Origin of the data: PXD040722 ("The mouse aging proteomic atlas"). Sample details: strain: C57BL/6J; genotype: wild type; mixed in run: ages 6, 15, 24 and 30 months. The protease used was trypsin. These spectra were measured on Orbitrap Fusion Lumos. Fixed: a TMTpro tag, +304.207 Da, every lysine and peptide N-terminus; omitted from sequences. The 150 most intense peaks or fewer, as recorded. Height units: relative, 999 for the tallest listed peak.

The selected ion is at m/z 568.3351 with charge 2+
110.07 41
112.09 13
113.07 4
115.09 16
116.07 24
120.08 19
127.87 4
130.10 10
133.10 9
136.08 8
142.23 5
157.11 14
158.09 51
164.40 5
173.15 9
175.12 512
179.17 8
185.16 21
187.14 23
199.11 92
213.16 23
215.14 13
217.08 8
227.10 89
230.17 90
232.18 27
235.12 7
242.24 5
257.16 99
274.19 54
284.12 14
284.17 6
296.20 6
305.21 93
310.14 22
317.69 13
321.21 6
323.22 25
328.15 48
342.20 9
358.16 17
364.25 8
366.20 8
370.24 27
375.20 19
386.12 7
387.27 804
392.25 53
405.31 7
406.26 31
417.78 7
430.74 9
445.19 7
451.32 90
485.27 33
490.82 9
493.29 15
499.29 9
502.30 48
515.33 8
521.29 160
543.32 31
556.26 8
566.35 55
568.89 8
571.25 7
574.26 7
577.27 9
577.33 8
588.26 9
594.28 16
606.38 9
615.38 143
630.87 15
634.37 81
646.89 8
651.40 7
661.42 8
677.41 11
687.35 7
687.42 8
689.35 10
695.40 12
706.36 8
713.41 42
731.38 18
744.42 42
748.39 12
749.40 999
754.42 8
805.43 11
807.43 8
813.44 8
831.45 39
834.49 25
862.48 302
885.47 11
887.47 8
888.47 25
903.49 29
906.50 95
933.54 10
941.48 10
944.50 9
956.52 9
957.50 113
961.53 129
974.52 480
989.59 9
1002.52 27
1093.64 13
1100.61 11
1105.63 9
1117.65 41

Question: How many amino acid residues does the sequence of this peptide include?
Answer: Length: 7 residues.

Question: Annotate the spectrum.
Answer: 749.40 = b4, 387.27 = y3, 175.12 = y1, 862.48 = b5, 521.29 = b2, 615.38 = y5, 257.16 = y2-17, 305.21 = whole tag, 634.37 = b3, 274.19 = y2, 392.25 = b1, 158.09 = y1-17, 502.30 = y4, 744.42 = y6, 485.27 = y4-17, 370.24 = y3-17, 834.49 = a5, 213.16 = internal-IV, 185.16 = internal-IV-28, 731.38 = b4-18, 358.16 = internal-ELD, 493.29 = a2, 157.11 = y1-18, 112.09 = imm(R-17), 606.38 = a3, 342.20 = internal-LDI, 364.25 = a1

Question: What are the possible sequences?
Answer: SELDIVR (0.99)

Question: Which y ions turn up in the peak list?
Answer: y1, y2, y3, y4, y5 and y6.